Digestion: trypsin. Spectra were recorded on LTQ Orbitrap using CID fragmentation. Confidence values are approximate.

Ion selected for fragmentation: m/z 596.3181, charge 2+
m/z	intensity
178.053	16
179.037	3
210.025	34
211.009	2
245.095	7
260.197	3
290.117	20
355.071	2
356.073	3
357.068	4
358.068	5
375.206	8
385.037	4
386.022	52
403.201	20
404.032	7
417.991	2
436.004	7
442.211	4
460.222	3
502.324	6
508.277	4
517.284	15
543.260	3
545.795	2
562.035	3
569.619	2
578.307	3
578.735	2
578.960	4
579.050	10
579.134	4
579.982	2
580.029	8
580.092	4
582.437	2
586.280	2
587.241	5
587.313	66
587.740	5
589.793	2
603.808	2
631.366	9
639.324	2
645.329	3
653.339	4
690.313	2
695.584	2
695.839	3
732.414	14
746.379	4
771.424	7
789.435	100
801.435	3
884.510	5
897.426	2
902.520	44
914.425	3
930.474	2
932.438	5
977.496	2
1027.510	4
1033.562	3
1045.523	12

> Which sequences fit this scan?
- TGMLGTEEIIK: firm, 99%

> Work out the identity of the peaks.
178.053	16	unassigned
179.037	3	unassigned
210.025	34	unassigned
211.009	2	unassigned
245.095	7	unassigned
260.197	3	y2
290.117	20	b3
355.071	2	unassigned
356.073	3	unassigned
357.068	4	unassigned
358.068	5	unassigned
375.206	8	a4
385.037	4	unassigned
386.022	52	unassigned
403.201	20	b4
404.032	7	unassigned
417.991	2	unassigned
436.004	7	unassigned
442.211	4	b5-H2O
460.222	3	b5
502.324	6	y4
508.277	4	y9-H2O²⁺
517.284	15	y9²⁺
543.260	3	b6-H2O
545.795	2	y10²⁺
562.035	3	unassigned
569.619	2	unassigned
578.307	3	unassigned
578.735	2	unassigned
578.960	4	unassigned
579.050	10	unassigned
579.134	4	unassigned
579.982	2	unassigned
580.029	8	unassigned
580.092	4	unassigned
582.437	2	unassigned
586.280	2	unassigned
587.241	5	unassigned
587.313	66	p-H2O²⁺
587.740	5	unassigned
589.793	2	unassigned
603.808	2	unassigned
631.366	9	y5
639.324	2	unassigned
645.329	3	unassigned
653.339	4	unassigned
690.313	2	b7
695.584	2	unassigned
695.839	3	unassigned
732.414	14	y6
746.379	4	unassigned
771.424	7	y7-H2O
789.435	100	y7
801.435	3	unassigned
884.510	5	y8-H2O
897.426	2	unassigned
902.520	44	y8
914.425	3	b9-H2O
930.474	2	unassigned
932.438	5	b9
977.496	2	unassigned
1027.510	4	b10-H2O
1033.562	3	y9
1045.523	12	b10

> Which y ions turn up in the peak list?
y2, y4, y5, y6, y7, y8, y9 and y10.

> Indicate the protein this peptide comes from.
pyridoxal kinase (thiD, A0AAU8WME3), residues 78 to 88; the same sequence is also encoded elsewhere (other genes: 3).

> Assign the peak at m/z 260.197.
At m/z 260.197: y2, corresponding to the last 2 residues (IK), charge 1+.